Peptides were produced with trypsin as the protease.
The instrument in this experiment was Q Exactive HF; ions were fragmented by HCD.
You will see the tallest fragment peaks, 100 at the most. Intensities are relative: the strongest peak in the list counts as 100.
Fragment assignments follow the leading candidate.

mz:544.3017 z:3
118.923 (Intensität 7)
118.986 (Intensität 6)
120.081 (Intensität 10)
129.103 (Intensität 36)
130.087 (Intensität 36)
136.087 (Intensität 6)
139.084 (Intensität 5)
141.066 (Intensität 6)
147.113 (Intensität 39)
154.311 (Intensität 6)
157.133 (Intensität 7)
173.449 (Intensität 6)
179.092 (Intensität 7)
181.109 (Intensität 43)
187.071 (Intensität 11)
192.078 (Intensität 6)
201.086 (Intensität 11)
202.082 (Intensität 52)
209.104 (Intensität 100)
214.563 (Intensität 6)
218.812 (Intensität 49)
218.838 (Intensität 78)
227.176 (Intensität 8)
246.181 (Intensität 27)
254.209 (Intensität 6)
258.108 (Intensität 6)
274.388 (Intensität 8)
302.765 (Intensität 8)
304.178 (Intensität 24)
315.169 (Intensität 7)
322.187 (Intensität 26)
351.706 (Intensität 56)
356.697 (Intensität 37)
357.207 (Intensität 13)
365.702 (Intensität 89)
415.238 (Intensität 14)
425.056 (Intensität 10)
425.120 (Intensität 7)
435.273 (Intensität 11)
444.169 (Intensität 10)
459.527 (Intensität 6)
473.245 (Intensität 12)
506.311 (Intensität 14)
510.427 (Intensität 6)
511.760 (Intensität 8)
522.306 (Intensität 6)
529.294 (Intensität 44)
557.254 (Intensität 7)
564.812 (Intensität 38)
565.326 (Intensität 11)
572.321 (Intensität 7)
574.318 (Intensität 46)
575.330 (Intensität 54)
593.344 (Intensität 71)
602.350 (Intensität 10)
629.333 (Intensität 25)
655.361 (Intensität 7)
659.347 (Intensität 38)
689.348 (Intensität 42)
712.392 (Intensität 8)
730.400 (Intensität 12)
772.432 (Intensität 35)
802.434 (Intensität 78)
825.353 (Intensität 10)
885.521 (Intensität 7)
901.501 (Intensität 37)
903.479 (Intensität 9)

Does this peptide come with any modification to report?
The answer is no.

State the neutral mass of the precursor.
M = (m/z − 1.00728) × 3 = 1629.883 Da.

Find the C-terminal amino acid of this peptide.
Lysine, symbol K.

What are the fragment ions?
147.113,y1
246.181,y2
574.318,y5
689.348,y6
802.434,y7
901.501,y8
655.361,y12(2+)
209.104,b2
322.187,b3
435.273,b4
506.311,b5
593.344,b6
730.400,b7
365.702,b7(2+)
415.238,b8(2+)
529.294,b10(2+)
564.812,b11(2+)
629.333,b12(2+)
129.103,y1-18
130.087,y1-17
304.178,b3-18
575.330,b6-18
712.392,b7-18
356.697,b7-18(2+)
181.109,a2
187.071,internal DA
201.086,internal AE
227.176,internal IL
258.108,internal EQ

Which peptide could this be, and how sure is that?
HAILASHVLDAEQVK (confidence 99%)

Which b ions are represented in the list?
b2, b3, b4, b5, b6, b7, b8, b10, b11 and b12.

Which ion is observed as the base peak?
m/z 209.104 is b2: the first 2 residues (HA), charge 1+.

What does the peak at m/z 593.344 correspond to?
The peak at m/z 593.344 is assigned to b6, which represents the first 6 residues (HAILAS), charge 1+.

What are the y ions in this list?
y1, y2, y5, y6, y7, y8 and y12.